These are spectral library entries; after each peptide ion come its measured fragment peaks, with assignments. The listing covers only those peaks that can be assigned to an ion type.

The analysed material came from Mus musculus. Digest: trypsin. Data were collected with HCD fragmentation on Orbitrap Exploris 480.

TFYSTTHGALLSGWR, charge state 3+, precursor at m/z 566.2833
- 159.091  712 imm. W
- 175.120  778 y(1)
- 221.128  10000 a(2)
- 249.123  1461 b(2)
- 251.101  566 int. YS
- 283.143  1753 int. FY-CO
- 311.137  760 int. FY
- 361.199  596 y(2)
- 498.770  2049 y(9) 2+
- 505.250  1607 y(4)
- 549.300  873 y(10) 2+
- 618.335  1071 y(5)
- 643.335  2054 y(12) 2+
- 724.868  2960 y(13) 2+
- 731.422  876 y(6)
- 802.459  1702 y(7)
- 859.480  5053 y(8)
- 996.543  2232 y(9)
- 1097.586  667 y(10)
Assignment confidence: 99%

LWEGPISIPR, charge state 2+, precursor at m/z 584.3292
- 159.092  1422 imm. W
- 175.119  1311 y(1)
- 272.175  3918 y(2)
- 300.168  2974 b(2)
- 472.287  890 y(4)
- 682.423  2764 y(6)
- 739.446  6602 y(7)
- 850.482  1534 y(8)-H2O
- 868.490  10000 y(8)
Assignment confidence: 99%

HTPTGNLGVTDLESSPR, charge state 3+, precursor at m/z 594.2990
- 175.119  2475 y(1)
- 239.113  1045 b(2)
- 446.234  1670 y(4)
- 538.264  1162 b(11)-H2O 2+
- 575.279  1753 y(5)
- 590.279  677 b(6)-H2O
- 608.278  1121 b(6)
- 688.367  995 y(6)
- 703.362  1103 b(7)-H2O
- 761.367  651 b(8)-NH3
- 795.362  2961 b(16)-NH3 2+
- 803.385  1358 y(7)
- 877.453  780 b(9)
- 904.431  1758 y(8)
- 1042.498  10000 y(10)-H2O
- 1060.519  1863 y(10)
Assignment confidence: 98%